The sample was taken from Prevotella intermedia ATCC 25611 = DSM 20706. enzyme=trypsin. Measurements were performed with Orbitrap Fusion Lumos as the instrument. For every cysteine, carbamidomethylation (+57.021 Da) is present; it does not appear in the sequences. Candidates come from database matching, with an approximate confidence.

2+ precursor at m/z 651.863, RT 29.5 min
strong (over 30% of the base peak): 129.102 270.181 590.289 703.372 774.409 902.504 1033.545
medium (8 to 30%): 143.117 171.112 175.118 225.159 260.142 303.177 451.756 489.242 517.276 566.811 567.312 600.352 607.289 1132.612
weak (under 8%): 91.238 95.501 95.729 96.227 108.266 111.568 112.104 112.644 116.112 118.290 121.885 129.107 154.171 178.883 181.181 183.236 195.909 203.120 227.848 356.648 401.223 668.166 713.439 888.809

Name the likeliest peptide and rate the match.
GIVMKAITGEQR (prob. 0.99)

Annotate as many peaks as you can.
143.12 a2, 171.11 b2, 175.12 y1, 260.14 internal MK, 270.18 b3, 303.18 y2, 401.22 b4, 451.76 y8++, 489.24 y4, 517.28 y9++, 566.81 y10++, 567.31 y10++ isotope, 590.29 y5, 600.35 b6, 703.37 y6, 713.44 b7, 774.41 y7, 902.50 y8, 1033.55 y9, 1132.61 y10

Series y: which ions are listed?
y1, y2, y4, y5, y6, y7, y8, y9 and y10.

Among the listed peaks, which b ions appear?
b2, b3, b4, b6 and b7.

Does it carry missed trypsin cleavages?
The count is 1, after K5.

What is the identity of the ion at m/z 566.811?
The signal at m/z 566.811 is annotated y10++: the last 10 residues (VMKAITGEQR), charge 2+.